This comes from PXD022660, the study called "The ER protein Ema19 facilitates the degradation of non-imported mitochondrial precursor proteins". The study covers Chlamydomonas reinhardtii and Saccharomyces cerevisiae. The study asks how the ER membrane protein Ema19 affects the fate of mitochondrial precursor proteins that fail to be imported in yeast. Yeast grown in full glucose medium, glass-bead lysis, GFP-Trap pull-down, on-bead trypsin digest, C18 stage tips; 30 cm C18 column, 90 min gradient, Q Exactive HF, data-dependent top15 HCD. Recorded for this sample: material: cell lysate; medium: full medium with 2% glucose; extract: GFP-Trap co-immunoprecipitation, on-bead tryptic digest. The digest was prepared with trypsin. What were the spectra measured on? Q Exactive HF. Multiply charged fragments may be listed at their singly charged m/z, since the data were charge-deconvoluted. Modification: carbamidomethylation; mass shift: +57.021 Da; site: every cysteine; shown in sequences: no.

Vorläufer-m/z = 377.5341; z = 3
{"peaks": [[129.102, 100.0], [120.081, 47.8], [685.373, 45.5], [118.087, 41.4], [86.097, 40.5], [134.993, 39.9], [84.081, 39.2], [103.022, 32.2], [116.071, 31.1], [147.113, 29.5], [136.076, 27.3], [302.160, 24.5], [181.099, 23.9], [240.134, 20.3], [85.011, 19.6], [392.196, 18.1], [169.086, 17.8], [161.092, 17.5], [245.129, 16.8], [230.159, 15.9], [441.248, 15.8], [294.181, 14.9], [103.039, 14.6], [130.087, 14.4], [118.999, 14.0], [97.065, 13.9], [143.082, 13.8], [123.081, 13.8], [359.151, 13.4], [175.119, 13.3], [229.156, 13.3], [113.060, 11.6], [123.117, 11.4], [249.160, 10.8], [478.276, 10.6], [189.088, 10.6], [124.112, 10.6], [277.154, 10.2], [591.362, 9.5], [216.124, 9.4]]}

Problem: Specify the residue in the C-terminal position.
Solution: K, that is, lysine.

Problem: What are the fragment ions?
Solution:
147.11: y1 +K
294.18: y2 +F
441.25: y3 +F
685.37: y5 +PF
189.09: b2 +ST
129.10: y1-H2O
130.09: y1-NH3
277.15: y2-NH3
161.09: a2
392.20: int PFF
84.08: immonium K-NH3
120.08: immonium F

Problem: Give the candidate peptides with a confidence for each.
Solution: STEKPFFFK
Chance of being right: 0.99

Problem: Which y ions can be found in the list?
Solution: y1, y2, y3 and y5.

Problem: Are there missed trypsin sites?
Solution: No, none.

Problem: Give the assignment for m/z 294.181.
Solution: m/z: 294.181 | Ion: y2 | Description: the last 2 residues (FK), charge 1+

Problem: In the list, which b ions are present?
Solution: b2.